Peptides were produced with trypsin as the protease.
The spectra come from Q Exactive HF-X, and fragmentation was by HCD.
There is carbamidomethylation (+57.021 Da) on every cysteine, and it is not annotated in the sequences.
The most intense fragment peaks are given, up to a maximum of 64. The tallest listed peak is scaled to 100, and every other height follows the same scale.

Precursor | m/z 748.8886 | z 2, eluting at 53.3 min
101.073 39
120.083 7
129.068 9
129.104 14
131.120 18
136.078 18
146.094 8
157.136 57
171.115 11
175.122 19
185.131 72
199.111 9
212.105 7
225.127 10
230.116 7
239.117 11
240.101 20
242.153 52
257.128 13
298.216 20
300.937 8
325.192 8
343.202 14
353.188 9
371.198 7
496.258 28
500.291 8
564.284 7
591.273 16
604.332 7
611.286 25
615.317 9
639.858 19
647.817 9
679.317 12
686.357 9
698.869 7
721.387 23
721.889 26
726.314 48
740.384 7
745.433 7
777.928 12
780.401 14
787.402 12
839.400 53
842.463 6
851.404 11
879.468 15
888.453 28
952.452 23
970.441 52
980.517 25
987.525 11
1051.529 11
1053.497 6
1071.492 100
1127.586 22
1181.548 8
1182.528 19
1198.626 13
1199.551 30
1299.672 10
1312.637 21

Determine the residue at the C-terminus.
Arginine (R)

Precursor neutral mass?
Subtract 1.00728 from the m/z and multiply the result by 2: 1495.763 Da.

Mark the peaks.
175.122 [y1], 496.258 [y4], 611.286 [y5], 726.314 [y6], 839.400 [y7], 970.441 [y8], 1071.492 [y9], 1199.551 [y10], 1312.637 [y11], 185.131 [b2], 298.216 [b3], 1181.548 [y10-18], 1182.528 [y10-17], 591.273 [y10-18(2+)], 647.817 [y11-18(2+)], 157.136 [a2], 212.105 [int(QT-18)], 230.116 [int(QT)], 242.153 [int(LQ)], 325.192 [int(LQT-18)], 343.202 [int(LQT)], 101.073 [imm. Q], 136.078 [imm. Y]

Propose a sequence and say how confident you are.
AILQTMIDDSYAR
Est. probability: 99%
Not ruled out: -
Further peaks fit a co-eluting peptide: TPTAFTVEEALYR (2+, m/z 749.40): 199.111 [b2], 371.198 [b4], 780.401 [y6], 879.468 [y7], 980.517 [y8], 1127.586 [y9], 1198.626 [y10], 1299.672 [y11]